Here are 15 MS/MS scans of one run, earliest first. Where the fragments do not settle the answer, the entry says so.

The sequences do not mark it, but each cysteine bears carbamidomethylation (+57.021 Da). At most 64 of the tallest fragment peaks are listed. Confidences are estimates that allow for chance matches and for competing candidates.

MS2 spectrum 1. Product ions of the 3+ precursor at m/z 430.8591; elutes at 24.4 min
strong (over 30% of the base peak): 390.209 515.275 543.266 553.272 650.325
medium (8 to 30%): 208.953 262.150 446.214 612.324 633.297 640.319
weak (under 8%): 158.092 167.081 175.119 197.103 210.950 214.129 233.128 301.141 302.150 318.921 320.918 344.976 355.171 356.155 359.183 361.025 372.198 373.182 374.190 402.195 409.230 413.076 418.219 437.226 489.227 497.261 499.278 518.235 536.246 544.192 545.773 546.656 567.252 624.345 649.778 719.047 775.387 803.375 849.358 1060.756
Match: GRYS[+79.9663]PPYQSR 0.99
Peak annotations:
m/z 158.092: y1-NH3
m/z 175.119: y1
m/z 197.103: b2-NH3
m/z 214.129: b2
m/z 262.150: y2
m/z 359.183: b3-H2O
m/z 372.198: y3-H2O
m/z 373.182: y3-NH3
m/z 374.190: y6^2+
m/z 390.209: y3
m/z 402.195: b7-H3PO4^2+
m/z 446.214: b4-H3PO4
m/z 536.246: y4-NH3
m/z 543.266: b5-H3PO4
m/z 544.192: b4
m/z 553.272: y4
m/z 633.297: y5-NH3
m/z 640.319: b6-H3PO4
m/z 650.325: y5
m/z 803.375: b7-H3PO4

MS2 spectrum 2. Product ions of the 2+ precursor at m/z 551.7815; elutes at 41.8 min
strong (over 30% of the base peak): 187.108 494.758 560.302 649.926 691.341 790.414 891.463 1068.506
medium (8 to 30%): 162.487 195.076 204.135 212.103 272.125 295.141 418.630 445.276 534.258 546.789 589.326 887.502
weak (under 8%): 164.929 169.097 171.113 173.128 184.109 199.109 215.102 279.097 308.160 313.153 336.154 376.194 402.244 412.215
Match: NPTVMDQIGK 0.99
Peak annotations:
m/z 171.113: int. IG
m/z 184.109: a2
m/z 187.108: y2-NH3
m/z 195.076: b2-NH3
m/z 199.109: int. PT
m/z 204.135: y2
m/z 212.103: b2
m/z 295.141: b3-H2O
m/z 313.153: b3
m/z 412.215: b4
m/z 445.276: y4
m/z 494.758: y9^2+
m/z 560.302: y5
m/z 691.341: y6
m/z 790.414: y7
m/z 891.463: y8

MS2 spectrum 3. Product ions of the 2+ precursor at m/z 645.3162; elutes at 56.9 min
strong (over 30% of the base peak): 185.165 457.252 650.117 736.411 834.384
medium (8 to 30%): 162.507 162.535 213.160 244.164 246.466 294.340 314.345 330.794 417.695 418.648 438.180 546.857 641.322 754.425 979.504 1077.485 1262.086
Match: VLDQPLS[+79.9663]PGAGR 0.90
Peak annotations:
m/z 185.165: a2
m/z 213.160: b2
m/z 417.695: y8^2+
m/z 457.252: y5
m/z 736.411: y8-H3PO4
m/z 834.384: y8
m/z 979.504: y10-H3PO4
m/z 1077.485: y10

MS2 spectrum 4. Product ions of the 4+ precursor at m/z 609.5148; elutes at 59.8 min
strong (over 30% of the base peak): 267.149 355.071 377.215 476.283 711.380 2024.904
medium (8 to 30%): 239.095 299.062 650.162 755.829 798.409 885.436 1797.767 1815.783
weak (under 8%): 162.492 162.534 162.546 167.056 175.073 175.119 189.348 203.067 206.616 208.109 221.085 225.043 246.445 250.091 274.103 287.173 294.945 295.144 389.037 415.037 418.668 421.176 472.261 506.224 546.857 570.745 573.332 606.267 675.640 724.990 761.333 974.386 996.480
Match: FFSDALKDHEDESSSS[+79.9663]PVTTR 0.50; alternatively FFSDALKDHEDESSS[+79.9663]SPVTTR 0.15; alternatively FFSDALKDHEDESS[+79.9663]SSPVTTR 0.15
Same sequence; the site is what is uncertain.
Peak annotations (first sequence):
m/z 175.119: y1
m/z 267.149: a2
m/z 274.103: int. SDA
m/z 287.173: y5^2+
m/z 295.144: b2
m/z 377.215: y3
m/z 476.283: y4
m/z 573.332: y5
m/z 761.333: b13^2+

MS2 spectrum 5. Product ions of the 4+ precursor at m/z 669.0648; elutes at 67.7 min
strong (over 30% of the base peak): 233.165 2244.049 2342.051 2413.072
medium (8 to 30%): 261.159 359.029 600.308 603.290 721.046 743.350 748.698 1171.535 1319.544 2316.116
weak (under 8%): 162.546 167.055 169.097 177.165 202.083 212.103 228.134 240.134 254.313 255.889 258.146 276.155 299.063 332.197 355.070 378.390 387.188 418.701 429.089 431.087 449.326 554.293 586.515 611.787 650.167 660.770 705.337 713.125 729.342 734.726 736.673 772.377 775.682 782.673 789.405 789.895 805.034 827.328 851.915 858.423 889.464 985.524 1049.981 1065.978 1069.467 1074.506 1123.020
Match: IFAPNTDQMHVVDHLKGS[+79.9663]PTEEK 0.90
Peak annotations:
m/z 169.097: int. AP
m/z 212.103: int. PN
m/z 233.165: a2
m/z 258.146: y2-H2O
m/z 261.159: b2
m/z 276.155: y2
m/z 332.197: b3
m/z 387.188: y3-H2O
m/z 554.293: y10-H3PO4^2+
m/z 603.290: y5
m/z 729.342: y7-H3PO4
m/z 805.034: y21^3+
m/z 827.328: y7
m/z 1065.978: y18^2+
m/z 1123.020: y19^2+
m/z 1171.535: y20^2+
m/z 2244.049: y20-H3PO4
m/z 2342.051: y20
m/z 2413.072: y21

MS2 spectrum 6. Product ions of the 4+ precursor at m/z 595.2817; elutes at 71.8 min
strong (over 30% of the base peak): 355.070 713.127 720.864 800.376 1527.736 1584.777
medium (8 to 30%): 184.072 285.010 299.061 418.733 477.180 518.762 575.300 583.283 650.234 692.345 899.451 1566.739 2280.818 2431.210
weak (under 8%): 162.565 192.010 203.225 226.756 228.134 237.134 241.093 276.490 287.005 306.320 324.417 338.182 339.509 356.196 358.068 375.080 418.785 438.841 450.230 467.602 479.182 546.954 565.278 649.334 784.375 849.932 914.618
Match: S[+79.9663]TGQLNLGSGSFLHVHYSHTR 0.55; alternatively ST[+79.9663]GQLNLGSGSFLHVHYSHTR 0.30
Same sequence; the site is what is uncertain.
Peak annotations (first sequence):
m/z 228.134: int. LN
m/z 237.134: int. HV
m/z 356.196: int. QLN
m/z 450.230: y7^2+
m/z 518.762: y8^2+
m/z 575.300: y9^2+
m/z 583.283: b6-H3PO4
m/z 692.345: y11^2+
m/z 720.864: y12^2+
m/z 784.375: y14-NH3^2+
m/z 800.376: y6
m/z 899.451: y7
m/z 1527.736: y13
m/z 1566.739: y14-H2O
m/z 1584.777: y14

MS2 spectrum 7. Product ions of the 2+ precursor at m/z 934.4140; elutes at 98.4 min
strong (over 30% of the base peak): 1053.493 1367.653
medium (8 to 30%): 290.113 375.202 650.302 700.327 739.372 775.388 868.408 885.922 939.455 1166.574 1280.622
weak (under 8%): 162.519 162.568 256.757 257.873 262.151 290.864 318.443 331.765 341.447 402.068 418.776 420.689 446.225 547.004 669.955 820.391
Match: YGS[+79.9663]LSNINAENSYLSR 0.98
Peak annotations:
m/z 262.151: y2
m/z 290.113: b3-H3PO4
m/z 739.372: y6
m/z 775.388: y14-H3PO4^2+
m/z 868.408: y7
m/z 939.455: y8
m/z 1053.493: y9
m/z 1166.574: y10
m/z 1280.622: y11
m/z 1367.653: y12

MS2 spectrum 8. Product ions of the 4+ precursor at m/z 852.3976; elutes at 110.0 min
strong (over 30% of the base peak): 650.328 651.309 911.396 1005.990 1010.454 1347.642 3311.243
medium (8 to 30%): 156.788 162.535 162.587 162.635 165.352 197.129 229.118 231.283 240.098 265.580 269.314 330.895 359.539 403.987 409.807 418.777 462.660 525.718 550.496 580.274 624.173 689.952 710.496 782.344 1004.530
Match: HELAEAMEVEQEGLVEHQPLEQDDLNFEK 0.90
Peak annotations:
m/z 580.274: b5
m/z 651.309: b6
m/z 782.344: b7
m/z 911.396: b8
m/z 1005.990: y17^2+
m/z 1010.454: b9
m/z 1347.642: y11

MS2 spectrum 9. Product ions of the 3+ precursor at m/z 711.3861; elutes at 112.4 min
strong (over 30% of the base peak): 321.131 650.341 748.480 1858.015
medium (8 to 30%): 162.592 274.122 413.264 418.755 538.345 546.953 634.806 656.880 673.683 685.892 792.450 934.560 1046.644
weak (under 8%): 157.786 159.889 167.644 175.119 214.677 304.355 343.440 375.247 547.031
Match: ICFQITHDALNAPLHILR 0.90
Peak annotations:
m/z 175.119: y1
m/z 274.122: b2
m/z 538.345: y4
m/z 748.480: y6
m/z 792.450: y14^2+
m/z 1046.644: y9

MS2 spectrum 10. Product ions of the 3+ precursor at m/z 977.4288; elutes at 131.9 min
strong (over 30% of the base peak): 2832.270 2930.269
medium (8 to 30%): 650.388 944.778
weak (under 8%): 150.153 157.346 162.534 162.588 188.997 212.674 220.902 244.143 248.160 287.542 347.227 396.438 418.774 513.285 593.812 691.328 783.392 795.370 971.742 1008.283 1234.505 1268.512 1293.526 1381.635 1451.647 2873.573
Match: RSS[+79.9663]LYFDEDGDLAHEFYEETVVTK 0.45; alternatively RS[+79.9663]SLYFDEDGDLAHEFYEETVVTK 0.10
Same sequence; the site is what is uncertain.
Peak annotations (first sequence):
m/z 244.143: b2
m/z 248.160: y2
m/z 347.227: y3
m/z 691.328: y11^2+
m/z 783.392: y13^2+
m/z 971.742: p-NH3^3+
m/z 1451.647: b13-H3PO4
m/z 2930.269: p

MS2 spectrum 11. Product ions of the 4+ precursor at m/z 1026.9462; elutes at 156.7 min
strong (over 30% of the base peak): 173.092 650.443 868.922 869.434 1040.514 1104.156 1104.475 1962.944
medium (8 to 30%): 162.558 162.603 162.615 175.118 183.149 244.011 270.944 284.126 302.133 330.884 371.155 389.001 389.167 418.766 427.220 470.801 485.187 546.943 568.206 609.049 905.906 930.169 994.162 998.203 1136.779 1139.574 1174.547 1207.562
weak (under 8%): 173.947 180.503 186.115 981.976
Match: TAESPLVS[+79.9663]SGEADHENLASS[+79.9663]PEPEEELVSTWESFKR 0.20; alternatively TAESPLVSS[+79.9663]GEADHENLASS[+79.9663]PEPEEELVSTWESFKR 0.15; alternatively TAESPLVSSGEADHENLAS[+79.9663]S[+79.9663]PEPEEELVSTWESFKR 0.05
Same sequence; the site is what is uncertain.
Peak annotations (first sequence):
m/z 173.092: b2
m/z 175.118: y1
m/z 284.126: b3-H2O
m/z 302.133: b3
m/z 371.155: b4-H2O
m/z 389.167: b4
m/z 427.220: int. ESPL
m/z 485.187: int. EPEE
m/z 868.922: y14^2+
m/z 981.976: y16^2+
m/z 1040.514: y8
m/z 1139.574: y9
m/z 1962.944: y16

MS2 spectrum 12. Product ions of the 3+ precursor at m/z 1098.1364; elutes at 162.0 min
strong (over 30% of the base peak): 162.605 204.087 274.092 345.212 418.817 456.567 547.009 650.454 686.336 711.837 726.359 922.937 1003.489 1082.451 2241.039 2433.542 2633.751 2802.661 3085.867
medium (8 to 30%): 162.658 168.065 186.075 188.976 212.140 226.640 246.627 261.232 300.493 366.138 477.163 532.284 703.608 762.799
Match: SEMEIVASTVSSEETAVEAMETQS[+79.9663]PEDPTK 0.45; alternatively SEMEIVASTVSSEETAVEAMET[+79.9663]QSPEDPTK 0.10
Same sequence; the site is what is uncertain.
Peak annotations (first sequence):
m/z 345.212: y3
m/z 477.163: b4
m/z 686.336: y6
m/z 762.799: y13-H2O^2+
m/z 1082.451: y9

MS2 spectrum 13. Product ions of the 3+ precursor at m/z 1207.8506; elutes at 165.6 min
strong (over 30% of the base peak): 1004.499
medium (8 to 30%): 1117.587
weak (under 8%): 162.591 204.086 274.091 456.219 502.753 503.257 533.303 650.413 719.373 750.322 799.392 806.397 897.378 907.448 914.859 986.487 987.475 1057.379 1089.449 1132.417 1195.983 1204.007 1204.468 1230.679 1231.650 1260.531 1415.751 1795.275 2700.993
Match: RTS[+79.9663]ETLECFLSDEES[+79.9663]FDGQLIPTSADSLASR 0.25; alternatively RTS[+79.9663]ETLECFLS[+79.9663]DEESFDGQLIPTSADSLASR 0.25; alternatively RT[+79.9663]SETLECFLSDEES[+79.9663]FDGQLIPTSADSLASR 0.15; alternatively RT[+79.9663]SETLECFLS[+79.9663]DEESFDGQLIPTSADSLASR 0.15
Same sequence; the site is what is uncertain.
Peak annotations (first sequence):
m/z 456.219: b4-H3PO4
m/z 502.753: y10^2+
m/z 533.303: y5
m/z 719.373: y7
m/z 750.322: b6-H2O
m/z 799.392: b7-H3PO4
m/z 806.397: y8
m/z 897.378: b7
m/z 907.448: y9
m/z 986.487: y10-H2O
m/z 987.475: y10-NH3
m/z 1004.499: y10
m/z 1117.587: y11
m/z 1132.417: b18^2+
m/z 1204.007: b20-H3PO4^2+
m/z 1204.468: b9
m/z 1230.679: y12
m/z 1260.531: b21-H3PO4^2+
m/z 1415.751: y14

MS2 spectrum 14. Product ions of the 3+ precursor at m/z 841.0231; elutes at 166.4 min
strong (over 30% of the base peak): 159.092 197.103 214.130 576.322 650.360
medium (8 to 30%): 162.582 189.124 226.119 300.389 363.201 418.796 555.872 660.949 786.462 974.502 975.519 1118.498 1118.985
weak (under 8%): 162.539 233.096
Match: GRPPPAPLFGDDS[+79.9663]DDADDLDWLG 0.60
Peak annotations:
m/z 159.092: W immonium
m/z 189.124: y2
m/z 197.103: b2-NH3
m/z 214.130: b2
m/z 363.201: int. PPPA
m/z 576.322: b6
m/z 786.462: b8

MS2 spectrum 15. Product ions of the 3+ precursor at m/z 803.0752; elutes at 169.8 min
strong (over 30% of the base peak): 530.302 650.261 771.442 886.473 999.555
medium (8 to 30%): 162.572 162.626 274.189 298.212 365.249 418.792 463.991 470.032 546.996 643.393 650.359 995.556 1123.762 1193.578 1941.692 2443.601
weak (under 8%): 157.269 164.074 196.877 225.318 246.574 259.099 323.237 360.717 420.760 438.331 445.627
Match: LALLAS[+79.9663]ESDLESVLDQLQQVR 0.35; alternatively LALLASESDLES[+79.9663]VLDQLQQVR 0.30; alternatively LALLASES[+79.9663]DLESVLDQLQQVR 0.25
Same sequence; the site is what is uncertain.
Peak annotations (first sequence):
m/z 274.189: y2
m/z 298.212: b3
m/z 530.302: y4
m/z 643.393: y5
m/z 771.442: y6
m/z 886.473: y7
m/z 995.556: b10-H3PO4
m/z 999.555: y8

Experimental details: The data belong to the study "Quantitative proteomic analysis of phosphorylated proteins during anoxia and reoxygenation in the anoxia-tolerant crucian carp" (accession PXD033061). Source species: Carassius carassius. Sample details: material: brain; extract: phosphopeptides (TiO2 enrichment). Digestion enzyme: trypsin. The measurements were made on Q Exactive.